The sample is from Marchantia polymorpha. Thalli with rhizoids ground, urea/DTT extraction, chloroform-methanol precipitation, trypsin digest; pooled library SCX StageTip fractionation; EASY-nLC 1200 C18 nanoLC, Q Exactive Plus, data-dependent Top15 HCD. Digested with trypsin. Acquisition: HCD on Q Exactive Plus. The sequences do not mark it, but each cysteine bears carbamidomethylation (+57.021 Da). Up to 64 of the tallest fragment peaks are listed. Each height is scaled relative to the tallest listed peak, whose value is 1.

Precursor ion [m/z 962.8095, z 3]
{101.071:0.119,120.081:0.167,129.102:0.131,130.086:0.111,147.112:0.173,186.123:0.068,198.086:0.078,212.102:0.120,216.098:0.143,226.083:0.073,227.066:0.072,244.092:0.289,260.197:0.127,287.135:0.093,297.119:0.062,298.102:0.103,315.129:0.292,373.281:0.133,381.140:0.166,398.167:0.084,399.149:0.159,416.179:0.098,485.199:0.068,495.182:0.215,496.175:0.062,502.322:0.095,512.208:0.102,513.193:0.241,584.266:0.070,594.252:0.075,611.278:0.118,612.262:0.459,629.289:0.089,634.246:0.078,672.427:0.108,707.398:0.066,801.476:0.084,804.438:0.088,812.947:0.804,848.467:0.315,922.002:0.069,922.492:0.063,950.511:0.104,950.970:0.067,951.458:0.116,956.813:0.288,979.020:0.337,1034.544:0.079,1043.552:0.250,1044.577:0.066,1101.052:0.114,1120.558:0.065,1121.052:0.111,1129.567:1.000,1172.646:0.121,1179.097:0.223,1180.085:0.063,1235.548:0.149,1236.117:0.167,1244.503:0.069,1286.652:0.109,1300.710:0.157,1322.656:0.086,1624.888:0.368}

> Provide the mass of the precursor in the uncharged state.
M = (m/z − 1.00728) × 3 = 2885.407 Da.

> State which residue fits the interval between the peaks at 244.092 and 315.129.
The interval measures 71.037 and matches alanine (A), residue mass 71.037.

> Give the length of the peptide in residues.
The peptide has 27 residues.

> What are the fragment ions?
1129.567 y21 2+, 812.947 y14 2+, 612.262 b6-NH3, 1624.888 y14, 979.020 y18 2+, 848.467 y15 2+, 315.129 b3, 244.092 b2, 1043.552 y19 2+, 513.193 b5-NH3, 1179.097 y22 2+, 147.112 y1, 1236.117 y23 2+, 120.081 immonium F, 399.149 b4-NH3, 1300.710 y11, 216.098 a2, 373.281 y3, 129.102 y1-H2O, 260.197 y2, 1172.646 y10, 212.102 PN internal, 101.071 a1, 611.278 b6-H2O, 1101.052 y20 2+, 1121.052 y21-NH3 2+, 130.086 y1-NH3, 1286.652 y24 2+, 672.427 y6, 950.511 y17 2+, 298.102 b3-NH3, 512.208 b5-H2O, 416.179 b4, 502.322 y4, 287.135 a3, 629.289 b6, 804.438 y14-NH3 2+, 398.167 b4-H2O, 801.476 y7, 1034.544 y19-H2O 2+, 226.083 b2-H2O, 227.066 b2-NH3, 922.002 y16 2+, 707.398 y12 2+, 1120.558 y21-H2O 2+, 297.119 b3-H2O

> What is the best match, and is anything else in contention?
QDATNVGDEGGFAPNIQENKEGLELLK (99%)

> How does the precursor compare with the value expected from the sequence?
The error is +0.8 ppm relative to the theoretical m/z of 962.8087.

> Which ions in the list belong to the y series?
y1, y2, y3, y4, y6, y7, y10, y11, y12, y14, y15, y16, y17, y18, y19, y20, y21, y22, y23 and y24.

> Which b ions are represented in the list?
b2, b3, b4 and b6.

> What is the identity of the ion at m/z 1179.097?
m/z 1179.097 is y22 2+: the last 22 residues (VGDEGGFAPNIQENKEGLELLK), charge 2+.